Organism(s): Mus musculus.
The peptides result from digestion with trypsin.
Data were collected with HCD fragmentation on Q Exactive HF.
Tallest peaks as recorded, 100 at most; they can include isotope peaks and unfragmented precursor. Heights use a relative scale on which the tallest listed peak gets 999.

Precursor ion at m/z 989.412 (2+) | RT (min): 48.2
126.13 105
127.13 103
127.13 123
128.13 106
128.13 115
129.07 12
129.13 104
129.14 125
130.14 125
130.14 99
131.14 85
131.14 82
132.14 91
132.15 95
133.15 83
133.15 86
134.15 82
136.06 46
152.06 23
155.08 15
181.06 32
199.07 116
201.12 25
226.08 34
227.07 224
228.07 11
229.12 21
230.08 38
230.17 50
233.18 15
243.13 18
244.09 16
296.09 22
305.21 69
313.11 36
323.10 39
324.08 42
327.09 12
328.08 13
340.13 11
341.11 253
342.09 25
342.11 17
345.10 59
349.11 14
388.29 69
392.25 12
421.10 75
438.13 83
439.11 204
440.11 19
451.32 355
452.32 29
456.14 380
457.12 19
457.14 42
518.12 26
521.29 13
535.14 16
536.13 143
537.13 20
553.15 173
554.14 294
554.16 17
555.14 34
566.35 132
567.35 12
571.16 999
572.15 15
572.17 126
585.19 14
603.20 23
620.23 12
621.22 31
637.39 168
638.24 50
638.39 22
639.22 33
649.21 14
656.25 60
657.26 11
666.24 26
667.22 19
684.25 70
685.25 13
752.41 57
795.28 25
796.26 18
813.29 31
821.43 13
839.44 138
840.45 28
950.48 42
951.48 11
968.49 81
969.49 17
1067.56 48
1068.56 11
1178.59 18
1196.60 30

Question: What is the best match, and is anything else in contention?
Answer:
- [Acetyl]-S[Phospho]DNDDIEVESDADK[TMTpro]	high, 99%

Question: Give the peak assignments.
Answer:
451.32  y1
566.35  y2
637.39  y3
752.41  y4
839.44  y5
968.49  y6
1067.56  y7
1196.60  y8
821.43  y5-H2O
950.48  y6-H2O
1178.59  y8-H2O
227.07  b2-H3PO4
341.11  b3-H3PO4
456.14  b4-H3PO4
571.16  b5-H3PO4
684.25  b6-H3PO4
813.29  b7-H3PO4
201.12  int DI-CO
229.12  int DI
230.08  int DN
243.13  int IE
345.10  int DND
305.21  tag ion
126.13  reporter ion
127.13  reporter ion
127.13  reporter ion
128.13  reporter ion
128.13  reporter ion
129.13  reporter ion
129.14  reporter ion
130.14  reporter ion
130.14  reporter ion
131.14  reporter ion
131.14  reporter ion
132.14  reporter ion
132.15  reporter ion
133.15  reporter ion
133.15  reporter ion
134.15  reporter ion
228.07  b2-H3PO4 13C
342.11  b3-H3PO4 13C
452.32  y1 13C
457.14  b4-H3PO4 13C
567.35  y2 13C
572.17  b5-H3PO4 13C
638.39  y3 13C
685.25  b6-H3PO4 13C
840.45  y5 13C
951.48  y6-H2O 13C
969.49  y6 13C
1068.56  y7 13C

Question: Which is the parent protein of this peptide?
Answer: Isoform 2 of Protein max (Max, P28574-2), residues 2 to 15.

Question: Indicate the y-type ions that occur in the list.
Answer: y1, y2, y3, y4, y5, y6, y7 and y8.

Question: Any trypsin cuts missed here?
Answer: Missed cleavages: none.

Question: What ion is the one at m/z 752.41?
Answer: The peak at m/z 752.41 comes from y4, that is, the last 4 residues (DADK), charge 1+.